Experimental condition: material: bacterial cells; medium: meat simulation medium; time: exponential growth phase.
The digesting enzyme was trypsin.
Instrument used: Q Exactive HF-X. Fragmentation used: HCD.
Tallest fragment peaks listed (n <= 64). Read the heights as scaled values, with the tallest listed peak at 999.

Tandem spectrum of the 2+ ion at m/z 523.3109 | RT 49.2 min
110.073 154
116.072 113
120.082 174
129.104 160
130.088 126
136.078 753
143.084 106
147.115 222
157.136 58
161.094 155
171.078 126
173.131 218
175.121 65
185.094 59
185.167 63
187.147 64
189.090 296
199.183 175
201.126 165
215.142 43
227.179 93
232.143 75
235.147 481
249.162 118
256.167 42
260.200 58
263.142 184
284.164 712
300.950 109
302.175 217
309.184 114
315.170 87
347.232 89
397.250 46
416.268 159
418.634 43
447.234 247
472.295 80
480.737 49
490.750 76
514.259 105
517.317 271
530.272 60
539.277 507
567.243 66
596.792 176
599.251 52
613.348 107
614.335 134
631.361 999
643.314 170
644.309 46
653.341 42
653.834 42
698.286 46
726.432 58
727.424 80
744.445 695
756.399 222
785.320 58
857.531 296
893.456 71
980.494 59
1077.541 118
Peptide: STLLNTLAGR
Posterior probability: 99%
PTMs: none | Molecular formula: C44H80N14O15 | Theoretical neutral mass: 1044.5928 Da | Mass error: +13.8 ppm | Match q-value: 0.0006 | Protein: ABC-F family ATP-binding cassette domain-containing protein (RAK27_17765, A0AAW9KBI4) | Protein's organism: Carnobacterium maltaromaticum | Residues whose order the peaks leave open: S1-T2, L7-A8
Identified fragments: 161.094 -> a(2); 171.078 -> b(2)-H2O; 175.121 -> y(1); 187.147 -> int. TL-CO; 189.090 -> b(2); 199.183 -> int. LL-CO; 215.142 -> int. TL; 227.179 -> int. LL; 232.143 -> y(2); 284.164 -> b(3)-H2O; 302.175 -> b(3); 397.250 -> b(4)-H2O; 416.268 -> y(4); 517.317 -> y(5); 613.348 -> y(6)-H2O; 614.335 -> y(6)-NH3; 631.361 -> y(6); 726.432 -> y(7)-H2O; 727.424 -> y(7)-NH3; 744.445 -> y(7); 857.531 -> y(8)